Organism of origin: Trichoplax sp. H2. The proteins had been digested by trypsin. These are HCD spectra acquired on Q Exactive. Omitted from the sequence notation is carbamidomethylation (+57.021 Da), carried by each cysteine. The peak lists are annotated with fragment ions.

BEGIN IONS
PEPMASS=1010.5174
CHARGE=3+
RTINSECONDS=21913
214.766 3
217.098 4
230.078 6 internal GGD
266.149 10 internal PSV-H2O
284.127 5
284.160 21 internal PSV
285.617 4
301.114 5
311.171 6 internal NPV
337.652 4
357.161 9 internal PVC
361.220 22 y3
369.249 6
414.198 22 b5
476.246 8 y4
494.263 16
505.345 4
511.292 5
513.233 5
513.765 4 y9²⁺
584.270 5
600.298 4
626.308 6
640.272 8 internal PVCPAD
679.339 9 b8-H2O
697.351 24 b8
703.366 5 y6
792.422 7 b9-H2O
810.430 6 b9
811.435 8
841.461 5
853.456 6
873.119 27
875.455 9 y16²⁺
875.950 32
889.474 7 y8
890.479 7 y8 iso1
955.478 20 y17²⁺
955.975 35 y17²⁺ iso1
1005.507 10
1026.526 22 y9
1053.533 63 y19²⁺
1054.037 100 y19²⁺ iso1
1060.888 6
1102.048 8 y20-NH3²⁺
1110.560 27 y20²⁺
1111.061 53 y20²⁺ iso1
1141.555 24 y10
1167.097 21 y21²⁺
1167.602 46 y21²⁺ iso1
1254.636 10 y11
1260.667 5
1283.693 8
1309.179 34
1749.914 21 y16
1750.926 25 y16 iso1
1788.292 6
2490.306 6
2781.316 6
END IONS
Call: ALGGDPSVINPVCPADLVIDHSVQVDVSR
Conf.: 0.90
Modified residues: only the fixed ones
Precursor error: +0.5 ppm
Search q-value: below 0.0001
Protein match: Cytoplasmic aconitate hydratase (TRIADDRAFT_63287, B3RTH5)
Location: 106-134
Observed mass: 3028.530 Da
Order not shown by the fragments: A1-D5, P6-V8, P11-V12, P14-V18, S22-V23, Q24-V25, V27-R29